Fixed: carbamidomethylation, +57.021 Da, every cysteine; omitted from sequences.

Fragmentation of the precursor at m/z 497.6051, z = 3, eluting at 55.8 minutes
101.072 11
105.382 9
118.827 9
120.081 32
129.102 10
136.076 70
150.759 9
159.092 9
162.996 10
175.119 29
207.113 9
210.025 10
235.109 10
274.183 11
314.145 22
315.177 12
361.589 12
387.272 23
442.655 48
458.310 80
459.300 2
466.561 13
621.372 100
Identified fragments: 175.119 y1; 274.183 y2; 387.272 y3; 458.310 y4; 621.372 y5; 314.145 b3; 207.113 int YA-CO; 235.109 int YA; 101.072 immonium Q; 136.076 immonium Y
Peptide matches:
- ANQLATDGVYALVR (90%)
Formula: C65H107N19O21
Error: +3.1 ppm
Explained intensity: 66%
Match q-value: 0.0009
Source protein: Isoprenylcysteine carboxyl methyltransferase (HMPREF9195_01209, A0AA87TEY1)
Measured neutral mass: 1489.793 Da
Residues the ladder does not order: A1-Q3, L4-V9

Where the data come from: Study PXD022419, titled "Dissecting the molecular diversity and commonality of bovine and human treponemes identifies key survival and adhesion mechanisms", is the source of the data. Conditions of this sample: material: cell pellet. The proteins were cleaved with trypsin. Acquired on Q Exactive.